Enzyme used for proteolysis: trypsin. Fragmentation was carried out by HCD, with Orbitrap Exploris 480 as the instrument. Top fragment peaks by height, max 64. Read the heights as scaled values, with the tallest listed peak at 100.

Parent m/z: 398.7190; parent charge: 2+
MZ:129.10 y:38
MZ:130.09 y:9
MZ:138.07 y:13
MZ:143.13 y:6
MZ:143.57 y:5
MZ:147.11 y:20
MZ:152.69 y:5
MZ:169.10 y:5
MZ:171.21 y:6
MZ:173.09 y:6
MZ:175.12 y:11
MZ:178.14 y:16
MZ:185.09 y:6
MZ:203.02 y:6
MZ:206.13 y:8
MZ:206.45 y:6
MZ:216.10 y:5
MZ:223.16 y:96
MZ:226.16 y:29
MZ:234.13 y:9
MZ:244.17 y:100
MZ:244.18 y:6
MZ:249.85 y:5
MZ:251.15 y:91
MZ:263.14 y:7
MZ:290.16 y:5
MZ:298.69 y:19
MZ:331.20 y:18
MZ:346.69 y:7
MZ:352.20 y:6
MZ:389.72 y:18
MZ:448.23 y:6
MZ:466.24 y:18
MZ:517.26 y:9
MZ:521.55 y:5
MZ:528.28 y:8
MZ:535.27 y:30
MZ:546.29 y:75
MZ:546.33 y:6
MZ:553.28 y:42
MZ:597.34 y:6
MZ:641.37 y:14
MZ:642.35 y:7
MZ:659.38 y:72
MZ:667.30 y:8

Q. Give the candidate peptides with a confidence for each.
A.
  HLTNSPK	99%

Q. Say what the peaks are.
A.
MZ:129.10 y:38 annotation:y1-H2O
MZ:130.09 y:9 annotation:y1-NH3
MZ:138.07 y:13 annotation:unknown
MZ:143.13 y:6 annotation:unknown
MZ:143.57 y:5 annotation:unknown
MZ:147.11 y:20 annotation:y1
MZ:152.69 y:5 annotation:unknown
MZ:169.10 y:5 annotation:unknown
MZ:171.21 y:6 annotation:unknown
MZ:173.09 y:6 annotation:unknown
MZ:175.12 y:11 annotation:unknown
MZ:178.14 y:16 annotation:unknown
MZ:185.09 y:6 annotation:internal-SP
MZ:203.02 y:6 annotation:unknown
MZ:206.13 y:8 annotation:unknown
MZ:206.45 y:6 annotation:unknown
MZ:216.10 y:5 annotation:internal-TN
MZ:223.16 y:96 annotation:a2
MZ:226.16 y:29 annotation:y2-H2O
MZ:234.13 y:9 annotation:unknown
MZ:244.17 y:100 annotation:y2
MZ:244.18 y:6 annotation:unknown
MZ:249.85 y:5 annotation:unknown
MZ:251.15 y:91 annotation:b2
MZ:263.14 y:7 annotation:unknown
MZ:290.16 y:5 annotation:unknown
MZ:298.69 y:19 annotation:unknown
MZ:331.20 y:18 annotation:y3
MZ:346.69 y:7 annotation:unknown
MZ:352.20 y:6 annotation:b3
MZ:389.72 y:18 annotation:prec-H2O(2+)
MZ:448.23 y:6 annotation:b4-H2O
MZ:466.24 y:18 annotation:b4
MZ:517.26 y:9 annotation:unknown
MZ:521.55 y:5 annotation:unknown
MZ:528.28 y:8 annotation:y5-H2O
MZ:535.27 y:30 annotation:b5-H2O
MZ:546.29 y:75 annotation:y5
MZ:546.33 y:6 annotation:unknown
MZ:553.28 y:42 annotation:b5
MZ:597.34 y:6 annotation:unknown
MZ:641.37 y:14 annotation:y6-H2O
MZ:642.35 y:7 annotation:y6-NH3
MZ:659.38 y:72 annotation:y6
MZ:667.30 y:8 annotation:unknown